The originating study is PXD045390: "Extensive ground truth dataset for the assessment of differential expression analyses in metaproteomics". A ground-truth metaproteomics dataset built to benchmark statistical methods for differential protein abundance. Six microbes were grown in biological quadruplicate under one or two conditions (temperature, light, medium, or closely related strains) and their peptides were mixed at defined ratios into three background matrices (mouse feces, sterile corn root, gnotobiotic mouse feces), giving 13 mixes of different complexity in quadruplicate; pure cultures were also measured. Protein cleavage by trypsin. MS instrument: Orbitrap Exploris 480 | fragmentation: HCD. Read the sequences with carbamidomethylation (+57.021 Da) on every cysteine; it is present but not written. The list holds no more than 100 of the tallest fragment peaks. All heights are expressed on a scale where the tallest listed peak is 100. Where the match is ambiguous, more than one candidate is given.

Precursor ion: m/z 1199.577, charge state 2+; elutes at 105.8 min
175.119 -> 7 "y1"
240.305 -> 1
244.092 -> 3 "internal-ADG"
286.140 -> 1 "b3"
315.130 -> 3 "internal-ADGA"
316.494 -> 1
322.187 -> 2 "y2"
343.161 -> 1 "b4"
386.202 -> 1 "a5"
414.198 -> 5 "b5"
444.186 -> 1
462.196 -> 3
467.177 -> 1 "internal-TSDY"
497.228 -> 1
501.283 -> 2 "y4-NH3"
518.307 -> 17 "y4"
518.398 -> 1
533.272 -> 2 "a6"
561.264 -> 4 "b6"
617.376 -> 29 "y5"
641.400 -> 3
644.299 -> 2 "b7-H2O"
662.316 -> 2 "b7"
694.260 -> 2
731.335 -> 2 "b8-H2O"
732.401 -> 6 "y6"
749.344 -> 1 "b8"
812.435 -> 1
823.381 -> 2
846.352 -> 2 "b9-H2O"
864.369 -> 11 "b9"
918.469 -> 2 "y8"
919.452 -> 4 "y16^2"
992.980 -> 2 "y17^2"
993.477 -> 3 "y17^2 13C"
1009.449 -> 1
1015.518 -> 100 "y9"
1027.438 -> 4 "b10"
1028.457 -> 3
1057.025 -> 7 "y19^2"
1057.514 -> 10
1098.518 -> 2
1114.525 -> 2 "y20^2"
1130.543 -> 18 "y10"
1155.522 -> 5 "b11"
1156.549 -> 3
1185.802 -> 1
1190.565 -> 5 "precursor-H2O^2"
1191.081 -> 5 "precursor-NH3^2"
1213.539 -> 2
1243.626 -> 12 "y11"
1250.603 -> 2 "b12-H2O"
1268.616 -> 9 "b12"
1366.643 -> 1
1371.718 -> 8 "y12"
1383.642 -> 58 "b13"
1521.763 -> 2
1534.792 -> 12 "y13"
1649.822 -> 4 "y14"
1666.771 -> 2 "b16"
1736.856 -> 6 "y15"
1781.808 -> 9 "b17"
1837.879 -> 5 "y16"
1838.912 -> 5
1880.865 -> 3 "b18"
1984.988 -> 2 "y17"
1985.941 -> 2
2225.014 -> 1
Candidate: VADGAFTSDYKLDPGEDVPVFR
Estimated confidence: 99%
Modifications: none
Calculated monoisotopic mass: 2397.1489 Da
Bond coverage: 18 of 21
Neutral mass: 2397.139 Da